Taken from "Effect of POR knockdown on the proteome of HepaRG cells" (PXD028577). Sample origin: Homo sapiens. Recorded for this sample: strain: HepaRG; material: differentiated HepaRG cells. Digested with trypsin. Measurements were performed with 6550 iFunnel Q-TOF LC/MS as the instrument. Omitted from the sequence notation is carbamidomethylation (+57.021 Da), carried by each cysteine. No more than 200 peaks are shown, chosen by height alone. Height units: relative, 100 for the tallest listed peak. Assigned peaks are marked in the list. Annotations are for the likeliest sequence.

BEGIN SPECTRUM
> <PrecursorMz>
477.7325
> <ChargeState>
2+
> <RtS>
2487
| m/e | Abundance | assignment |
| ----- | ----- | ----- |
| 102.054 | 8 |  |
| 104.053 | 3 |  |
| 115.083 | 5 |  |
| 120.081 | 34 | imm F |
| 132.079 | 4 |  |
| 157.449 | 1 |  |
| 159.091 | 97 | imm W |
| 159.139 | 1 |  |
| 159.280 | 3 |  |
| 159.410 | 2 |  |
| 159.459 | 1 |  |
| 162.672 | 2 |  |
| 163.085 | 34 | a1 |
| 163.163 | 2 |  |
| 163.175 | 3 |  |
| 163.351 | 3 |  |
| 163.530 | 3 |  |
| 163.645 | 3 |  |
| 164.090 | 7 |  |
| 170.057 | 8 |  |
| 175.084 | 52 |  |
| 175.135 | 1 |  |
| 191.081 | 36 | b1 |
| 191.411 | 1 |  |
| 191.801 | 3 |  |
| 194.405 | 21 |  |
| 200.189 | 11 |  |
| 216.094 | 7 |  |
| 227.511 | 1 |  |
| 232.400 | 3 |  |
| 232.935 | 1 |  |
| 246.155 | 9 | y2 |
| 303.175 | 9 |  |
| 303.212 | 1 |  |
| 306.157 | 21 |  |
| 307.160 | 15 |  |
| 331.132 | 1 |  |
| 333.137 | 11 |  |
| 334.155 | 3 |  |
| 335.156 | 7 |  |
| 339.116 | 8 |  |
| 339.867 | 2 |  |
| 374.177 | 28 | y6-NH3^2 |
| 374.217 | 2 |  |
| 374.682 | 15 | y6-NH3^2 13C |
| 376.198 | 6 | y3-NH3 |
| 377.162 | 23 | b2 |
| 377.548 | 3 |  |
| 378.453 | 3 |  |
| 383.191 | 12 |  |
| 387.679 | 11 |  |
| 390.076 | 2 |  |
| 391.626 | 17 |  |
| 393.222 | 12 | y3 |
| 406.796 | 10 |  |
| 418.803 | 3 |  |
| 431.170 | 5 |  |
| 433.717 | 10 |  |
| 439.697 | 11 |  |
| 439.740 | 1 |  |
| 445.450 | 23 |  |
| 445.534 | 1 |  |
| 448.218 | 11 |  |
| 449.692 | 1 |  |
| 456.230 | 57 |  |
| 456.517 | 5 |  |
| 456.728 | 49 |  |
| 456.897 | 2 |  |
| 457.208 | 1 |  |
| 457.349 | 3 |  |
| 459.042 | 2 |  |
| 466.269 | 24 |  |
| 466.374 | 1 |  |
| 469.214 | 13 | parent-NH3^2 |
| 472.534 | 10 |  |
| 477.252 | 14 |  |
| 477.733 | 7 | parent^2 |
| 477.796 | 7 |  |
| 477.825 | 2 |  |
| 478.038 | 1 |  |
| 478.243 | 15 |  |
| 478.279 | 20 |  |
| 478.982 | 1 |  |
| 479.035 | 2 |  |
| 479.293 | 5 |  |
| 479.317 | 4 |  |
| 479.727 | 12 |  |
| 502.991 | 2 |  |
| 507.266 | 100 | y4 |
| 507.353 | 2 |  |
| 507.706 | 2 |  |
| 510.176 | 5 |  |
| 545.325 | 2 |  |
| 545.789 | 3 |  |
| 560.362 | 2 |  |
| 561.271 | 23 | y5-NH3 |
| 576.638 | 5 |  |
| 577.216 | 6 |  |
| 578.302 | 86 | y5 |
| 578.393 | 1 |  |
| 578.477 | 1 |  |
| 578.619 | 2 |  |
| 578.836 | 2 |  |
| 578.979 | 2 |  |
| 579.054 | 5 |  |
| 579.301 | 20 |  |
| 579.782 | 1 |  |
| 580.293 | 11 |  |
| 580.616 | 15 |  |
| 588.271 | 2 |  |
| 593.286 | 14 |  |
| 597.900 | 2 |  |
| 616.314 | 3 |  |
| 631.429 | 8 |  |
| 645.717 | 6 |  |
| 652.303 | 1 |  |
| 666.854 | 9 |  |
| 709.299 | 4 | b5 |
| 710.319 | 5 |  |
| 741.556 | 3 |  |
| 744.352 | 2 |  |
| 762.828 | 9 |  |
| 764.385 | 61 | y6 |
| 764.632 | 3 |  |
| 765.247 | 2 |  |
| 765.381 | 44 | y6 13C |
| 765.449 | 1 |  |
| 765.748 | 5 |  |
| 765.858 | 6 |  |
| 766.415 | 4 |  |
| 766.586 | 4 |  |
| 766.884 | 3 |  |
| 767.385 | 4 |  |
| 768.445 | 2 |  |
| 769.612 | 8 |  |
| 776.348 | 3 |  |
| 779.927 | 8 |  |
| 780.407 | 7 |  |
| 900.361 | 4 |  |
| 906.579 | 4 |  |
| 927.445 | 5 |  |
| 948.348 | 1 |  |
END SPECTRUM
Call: (+43.01)-FWANFAR
Est. probability: 85%
Alternatives: other - 15%
Mods: carbamylation on the N-terminus
Intensity explained: 43%
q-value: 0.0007
From protein: Liver carboxylesterase 1 (CES1, P23141)
Protein's organism: Homo sapiens
Observed mass: 953.450 Da